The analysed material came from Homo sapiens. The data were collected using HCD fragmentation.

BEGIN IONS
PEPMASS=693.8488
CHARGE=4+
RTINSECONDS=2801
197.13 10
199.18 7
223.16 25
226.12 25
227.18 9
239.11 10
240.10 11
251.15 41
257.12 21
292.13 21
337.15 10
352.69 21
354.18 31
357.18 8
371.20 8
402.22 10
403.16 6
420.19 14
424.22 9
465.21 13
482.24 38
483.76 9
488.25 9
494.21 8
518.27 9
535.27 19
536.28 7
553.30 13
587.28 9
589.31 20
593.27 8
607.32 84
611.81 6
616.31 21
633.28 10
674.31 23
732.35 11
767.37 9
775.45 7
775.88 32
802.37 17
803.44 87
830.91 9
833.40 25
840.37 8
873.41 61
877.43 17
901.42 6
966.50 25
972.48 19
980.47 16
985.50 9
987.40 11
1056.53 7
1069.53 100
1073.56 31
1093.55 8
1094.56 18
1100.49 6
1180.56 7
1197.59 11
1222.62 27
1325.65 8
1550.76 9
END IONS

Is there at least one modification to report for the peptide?
No, none to report.

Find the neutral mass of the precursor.
A neutral mass of 2771.366 Da follows from (m/z − 1.00728) × 4.

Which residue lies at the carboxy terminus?
The residue is lysine (K).

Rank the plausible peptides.
* HIPTSAPVYQQPQQQPVAQSYGGYK | confident, 99%

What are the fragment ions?
1069.53 y10
803.44 b8
607.32 b6
873.41 y8
251.15 b2
482.24 int QQPQ
775.88 y14++
354.18 int QQP
1222.62 b11
226.12 int QP
966.50 b9
223.16 a2
674.31 y6
257.12 int QQ
616.31 int PVYQQ
292.13 int YQ
352.69 b7++
589.31 b6-H2O
972.48 y9
535.27 y10++
1094.56 b10
802.37 y7
420.19 int YQQ
553.30 int PTSAPV
1197.59 y11
197.13 int PV
402.22 b8++
518.27 b5-H2O
587.28 y5
488.25 int PVYQ
1550.76 y14
424.22 y4
767.37 y14-NH3++
830.91 y15-H2O++
483.76 b9++
357.18 int PTSA
1325.65 y12
1093.55 b20++
536.28 b5
1180.56 y11-NH3
775.45 a8
611.81 b11++

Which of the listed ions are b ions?
b2, b5, b6, b7, b8, b9, b10, b11 and b20.

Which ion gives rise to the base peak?
What appears at m/z 1069.53 is y10, namely the last 10 residues (PVAQSYGGYK), charge 1+.